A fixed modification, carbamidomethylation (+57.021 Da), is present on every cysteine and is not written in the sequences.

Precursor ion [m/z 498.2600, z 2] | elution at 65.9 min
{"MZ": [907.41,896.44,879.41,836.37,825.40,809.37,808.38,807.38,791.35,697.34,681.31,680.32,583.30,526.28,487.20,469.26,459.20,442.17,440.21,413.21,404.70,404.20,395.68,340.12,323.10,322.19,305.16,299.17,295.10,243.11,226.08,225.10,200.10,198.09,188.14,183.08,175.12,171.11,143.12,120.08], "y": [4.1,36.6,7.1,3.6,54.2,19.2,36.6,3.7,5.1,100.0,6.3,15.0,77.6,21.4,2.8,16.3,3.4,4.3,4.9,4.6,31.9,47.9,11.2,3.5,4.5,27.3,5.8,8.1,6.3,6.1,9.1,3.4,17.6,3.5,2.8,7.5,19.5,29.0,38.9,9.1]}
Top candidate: VAQNGGFFR (confidence 0.99)
PTMs: none | Monoisotopic mass: 994.4985 Da | Bonds covered: 8 of 8 | Protein: N-acetylglucosamine-1-phosphodiester alpha-N-acetylglucosaminidase (NAGPA, Q9UK23) | Position in protein: 134-142 | Taxon: Homo sapiens | Measured neutral mass: 994.505 Da
Labelled peaks: 175.12 = y1; 322.19 = y2; 469.26 = y3; 526.28 = y4; 583.30 = y5; 697.34 = y6; 825.40 = y7; 896.44 = y8; 171.11 = b2; 299.17 = b3; 305.16 = y2-NH3; 680.32 = y6-NH3; 808.38 = y7-NH3; 404.70 = y7-NH3²⁺; 879.41 = y8-NH3; 440.21 = y8-NH3²⁺; 143.12 = a2; 200.10 = int. AQ; 243.11 = int. QN; 120.08 = immonium F

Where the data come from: Sample organism: Homo sapiens. Cleavage enzyme: trypsin. Fragmentation: HCD.